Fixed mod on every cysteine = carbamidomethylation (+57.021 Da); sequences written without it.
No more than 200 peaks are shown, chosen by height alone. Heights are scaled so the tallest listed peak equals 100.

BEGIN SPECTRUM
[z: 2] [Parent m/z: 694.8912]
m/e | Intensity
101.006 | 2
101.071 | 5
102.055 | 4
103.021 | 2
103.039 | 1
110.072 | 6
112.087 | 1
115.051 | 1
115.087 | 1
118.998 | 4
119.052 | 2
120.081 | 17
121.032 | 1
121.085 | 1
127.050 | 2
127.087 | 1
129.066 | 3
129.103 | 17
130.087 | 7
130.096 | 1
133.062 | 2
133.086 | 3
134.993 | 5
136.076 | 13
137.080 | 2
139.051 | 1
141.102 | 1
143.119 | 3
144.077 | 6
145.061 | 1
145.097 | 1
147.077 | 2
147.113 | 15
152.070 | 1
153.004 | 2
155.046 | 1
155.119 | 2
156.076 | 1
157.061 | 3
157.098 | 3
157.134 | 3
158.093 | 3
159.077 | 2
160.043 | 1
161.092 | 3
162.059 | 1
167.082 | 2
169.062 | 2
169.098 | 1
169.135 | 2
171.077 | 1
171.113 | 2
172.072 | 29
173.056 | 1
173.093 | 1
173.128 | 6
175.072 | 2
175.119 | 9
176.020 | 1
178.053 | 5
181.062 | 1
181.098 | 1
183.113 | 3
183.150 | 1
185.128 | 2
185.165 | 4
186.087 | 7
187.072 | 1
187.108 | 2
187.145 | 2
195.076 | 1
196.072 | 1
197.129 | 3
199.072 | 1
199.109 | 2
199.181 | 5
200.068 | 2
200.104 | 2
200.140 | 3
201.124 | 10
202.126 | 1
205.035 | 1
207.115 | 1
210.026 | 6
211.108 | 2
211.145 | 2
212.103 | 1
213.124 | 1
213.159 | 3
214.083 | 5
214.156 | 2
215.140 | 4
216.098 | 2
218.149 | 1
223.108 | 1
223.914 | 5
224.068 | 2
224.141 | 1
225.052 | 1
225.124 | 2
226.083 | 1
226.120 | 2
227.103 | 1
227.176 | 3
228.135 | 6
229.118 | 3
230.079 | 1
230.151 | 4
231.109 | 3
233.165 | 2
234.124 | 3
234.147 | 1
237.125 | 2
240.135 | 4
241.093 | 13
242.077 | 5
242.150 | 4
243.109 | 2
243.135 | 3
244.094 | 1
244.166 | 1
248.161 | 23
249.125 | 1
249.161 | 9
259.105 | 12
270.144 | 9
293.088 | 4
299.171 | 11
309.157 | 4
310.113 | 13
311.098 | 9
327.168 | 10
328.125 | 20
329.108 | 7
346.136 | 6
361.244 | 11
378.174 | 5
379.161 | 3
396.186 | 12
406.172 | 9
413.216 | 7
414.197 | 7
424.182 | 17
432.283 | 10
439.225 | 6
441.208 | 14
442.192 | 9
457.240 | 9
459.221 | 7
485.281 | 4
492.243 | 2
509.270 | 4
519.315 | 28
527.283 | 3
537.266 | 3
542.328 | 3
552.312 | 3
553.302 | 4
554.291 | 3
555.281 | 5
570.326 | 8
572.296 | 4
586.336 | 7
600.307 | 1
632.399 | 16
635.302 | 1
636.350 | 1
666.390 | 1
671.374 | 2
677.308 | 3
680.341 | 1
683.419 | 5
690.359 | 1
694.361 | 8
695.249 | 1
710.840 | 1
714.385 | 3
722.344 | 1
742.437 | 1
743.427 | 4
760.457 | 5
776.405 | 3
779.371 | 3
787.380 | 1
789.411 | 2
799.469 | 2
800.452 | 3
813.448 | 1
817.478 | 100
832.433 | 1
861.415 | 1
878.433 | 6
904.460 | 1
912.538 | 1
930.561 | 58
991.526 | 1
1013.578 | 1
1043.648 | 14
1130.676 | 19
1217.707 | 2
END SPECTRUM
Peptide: NGSSLLGQISAITK
Est. probability: 99%
Theoretical neutral mass: 1387.7671 Da
Protein match: rRNA biogenesis protein RRP5 (RRP5, Q05022)
Position in protein: 118-131
Fragment ions:
mz,ion
147.113,y1
248.161,y2
361.244,y3
432.283,y4
519.315,y5
632.399,y6
760.457,y7
817.478,y8
930.561,y9
1043.648,y10
1130.676,y11
1217.707,y12
172.072,b2
259.105,b3
346.136,b4
459.221,b5
129.103,y1-H2O
130.087,y1-NH3
230.151,y2-H2O
742.437,y7-H2O
743.427,y7-NH3
799.469,y8-H2O
800.452,y8-NH3
155.046,b2-NH3
241.093,b3-H2O
242.077,b3-NH3
328.125,b4-H2O
329.108,b4-NH3
441.208,b5-H2O
442.192,b5-NH3
554.291,b6-H2O
555.281,b6-NH3
144.077,a2
231.109,a3
127.050,int GS-H2O
143.119,int LG-CO
145.061,int GS
147.077,int SS-CO
157.061,int SS-H2O
157.134,int AI-CO
158.093,int GQ-CO
159.077,int SA
171.113,int LG
173.128,int SL-CO
175.072,int SS
183.113,int SL-H2O
185.128,int AI
186.087,int GQ
187.145,int IT-CO
197.129,int IT-H2O
199.181,int LL-CO
201.124,int SL
214.156,int QI-CO
215.140,int IT
227.176,int LL
242.150,int QI
299.171,int LGQ
101.071,Imm-Q
202.126,int SL 13C

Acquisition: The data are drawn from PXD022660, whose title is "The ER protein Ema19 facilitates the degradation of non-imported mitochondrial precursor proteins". The study covers Chlamydomonas reinhardtii and Saccharomyces cerevisiae. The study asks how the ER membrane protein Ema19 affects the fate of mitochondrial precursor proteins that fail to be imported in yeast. The sample: material: cell lysate; medium: full medium with 2% glucose; extract: GFP-Trap co-immunoprecipitation, on-bead tryptic digest. The sample was digested using trypsin. Instrument of acquisition: Q Exactive HF. These are deconvoluted peaks, so an ion of higher charge, the precursor included, can appear at its 1+ m/z.